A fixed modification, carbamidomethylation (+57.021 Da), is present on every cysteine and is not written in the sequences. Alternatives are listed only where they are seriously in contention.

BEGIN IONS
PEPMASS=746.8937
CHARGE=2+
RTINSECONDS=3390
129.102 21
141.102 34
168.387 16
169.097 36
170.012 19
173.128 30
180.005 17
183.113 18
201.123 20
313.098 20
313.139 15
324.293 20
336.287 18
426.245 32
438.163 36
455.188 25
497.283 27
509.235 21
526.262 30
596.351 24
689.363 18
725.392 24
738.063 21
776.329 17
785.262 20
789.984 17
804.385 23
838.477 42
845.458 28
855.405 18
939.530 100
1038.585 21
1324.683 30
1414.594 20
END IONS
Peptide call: PADGNVTLEVAPGPR, 0.99
From protein: Uncharacterized LOC115594137 (si:dkey-250d21.1, A0A671VPK0) | Order not shown by the fragments: P1-A2, D3-N5, P12-R15
Matched peaks: [(141.102, "a2"), (169.097, "b2"), (173.128, "int VT-CO"), (183.113, "int VT-H2O"), (201.123, "int VT"), (426.245, "y4"), (438.163, "b5-NH3"), (455.188, "b5"), (497.283, "y5"), (596.351, "y6"), (689.363, "y14-H2O(2+)"), (725.392, "y7"), (838.477, "y8"), (939.530, "y9"), (1038.585, "y10"), (1324.683, "y13")]

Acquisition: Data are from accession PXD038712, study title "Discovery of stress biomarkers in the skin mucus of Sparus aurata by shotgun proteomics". Organism(s): Sparus aurata. Conditions of this sample: material: skin mucus; treatment: hypoxia. The protease here was trypsin. Source instrument: Q Exactive.